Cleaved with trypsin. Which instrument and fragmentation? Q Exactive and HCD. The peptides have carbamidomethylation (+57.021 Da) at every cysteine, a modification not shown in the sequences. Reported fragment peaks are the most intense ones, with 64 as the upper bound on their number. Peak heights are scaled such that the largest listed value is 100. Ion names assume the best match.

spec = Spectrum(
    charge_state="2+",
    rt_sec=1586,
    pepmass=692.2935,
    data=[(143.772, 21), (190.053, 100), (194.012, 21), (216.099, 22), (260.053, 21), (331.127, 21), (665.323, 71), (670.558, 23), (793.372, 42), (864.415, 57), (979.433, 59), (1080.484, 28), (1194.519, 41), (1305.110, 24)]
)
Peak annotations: 665.323 y6 | 793.372 y7 +Q | 864.415 y8 +A | 979.433 y9 +D | 1080.484 y10 +T | 1194.519 y11 +N | 190.053 b1 +[Acetyl]-M[Oxidation]
Interpretation: [Acetyl]-M[Oxidation]NTDAQSTSNTR, probability 0.99
Modified residues: acetylation on the N-terminus and oxidation on M1; Calculated mass: 1382.5732 Da; Measured neutral mass: 1382.572 Da